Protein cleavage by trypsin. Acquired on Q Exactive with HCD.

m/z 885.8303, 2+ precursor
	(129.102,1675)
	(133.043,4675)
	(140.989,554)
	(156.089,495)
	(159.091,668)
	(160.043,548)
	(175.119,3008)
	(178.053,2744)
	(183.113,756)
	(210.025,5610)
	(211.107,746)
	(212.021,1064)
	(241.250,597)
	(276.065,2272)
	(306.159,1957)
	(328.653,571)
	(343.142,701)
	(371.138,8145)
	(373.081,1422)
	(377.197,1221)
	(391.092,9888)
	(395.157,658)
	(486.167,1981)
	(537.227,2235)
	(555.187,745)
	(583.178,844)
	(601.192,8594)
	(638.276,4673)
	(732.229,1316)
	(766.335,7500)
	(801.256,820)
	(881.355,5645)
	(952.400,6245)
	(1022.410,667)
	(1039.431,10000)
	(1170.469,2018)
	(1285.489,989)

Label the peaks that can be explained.
175.119 y1
306.159 y2
377.197 y3
537.227 y4
638.276 y5
766.335 y7
881.355 y8
952.400 y9
1039.431 y10
1170.469 y11
1285.489 y12
211.107 b2
371.138 b3
486.167 b4
601.192 b5
732.229 b6
1022.410 y10-17
583.178 b5-18
801.256 b7-18
183.113 a2
343.142 a3
276.065 internal C(cam)D
391.092 internal C(cam)DD
133.043 immonium C(cam)

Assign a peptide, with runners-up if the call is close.
(pyro)-QVC(cam)DDMSADGATC(cam)AMR
Est. probability: 99%

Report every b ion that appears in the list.
b2, b3, b4, b5 and b6.